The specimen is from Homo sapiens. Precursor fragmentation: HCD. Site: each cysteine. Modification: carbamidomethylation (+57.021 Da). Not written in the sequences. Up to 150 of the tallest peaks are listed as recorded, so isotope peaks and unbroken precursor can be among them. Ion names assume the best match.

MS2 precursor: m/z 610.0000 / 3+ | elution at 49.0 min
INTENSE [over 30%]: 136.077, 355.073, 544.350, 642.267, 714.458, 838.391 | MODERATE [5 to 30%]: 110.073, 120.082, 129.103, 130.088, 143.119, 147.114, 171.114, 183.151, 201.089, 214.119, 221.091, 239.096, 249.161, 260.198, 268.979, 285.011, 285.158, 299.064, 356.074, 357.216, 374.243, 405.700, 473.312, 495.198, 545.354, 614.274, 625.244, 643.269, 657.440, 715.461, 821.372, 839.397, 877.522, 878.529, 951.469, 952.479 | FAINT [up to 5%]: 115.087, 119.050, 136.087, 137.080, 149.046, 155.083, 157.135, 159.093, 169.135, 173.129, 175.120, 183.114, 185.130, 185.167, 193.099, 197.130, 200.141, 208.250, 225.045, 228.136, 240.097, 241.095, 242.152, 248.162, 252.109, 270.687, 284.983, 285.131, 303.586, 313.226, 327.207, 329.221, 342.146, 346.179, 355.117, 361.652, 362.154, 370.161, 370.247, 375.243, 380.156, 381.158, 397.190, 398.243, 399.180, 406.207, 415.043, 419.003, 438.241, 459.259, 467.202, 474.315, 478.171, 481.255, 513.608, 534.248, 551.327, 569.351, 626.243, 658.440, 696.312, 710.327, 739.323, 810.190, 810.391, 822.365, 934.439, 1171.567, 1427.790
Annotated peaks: y1 147.114, y2 260.198, y3 374.243, y4 473.312, y5 544.350, y6 657.440, y6 2+ 329.221, y7 714.458, y8 877.522, b4 495.198, b5 642.267, b6 739.323, b6 2+ 370.161, b7 838.391, b8 951.469, b10 1171.567, y1-H2O 129.103, y1-NH3 130.088, y3-NH3 357.216, b4-NH3 478.171, b4-H2O 2+ 239.096, b5-NH3 625.244, b6-NH3 2+ 361.652, b7-NH3 821.372, a4 467.202, a5 614.274, a7 810.391, int. GI-CO 143.119, int. IA-CO 157.135, int. PV-CO 169.135, int. GI 171.114, int. IA 185.130, int. PV 197.130, int. NI-CO 200.141, int. VN 214.119, int. NI 228.136, int. GIA 242.152, int. NH 252.109, int. AVN 285.158, int. VNI 327.207, int. ENH 381.158, int. IAVN 398.243, int. NHF 399.180, imm(H) 110.073, imm(F) 120.082, imm(Y) 136.077, imm(Y) M+1 137.080, b6-NH3 2+ M+1 362.154, y3 M+1 375.243, y4 M+1 474.315, y5 M+1 545.354, b5-NH3 M+1 626.243, b5 M+1 643.269, y6 M+1 658.440, y7 M+1 715.461, b7 M+1 839.397, y8 M+1 878.529, b8 M+1 952.479
Peptide: NENHFPVIYGIAVNIK (99%)
Formula: C85H130N22O23
Monoisotopic mass: 1826.9679 Da
Matched intensity: 71%
Backbone bonds with an ion: 12 of 15
Taxon: Homo sapiens
Precursor neutral mass: 1826.978 Da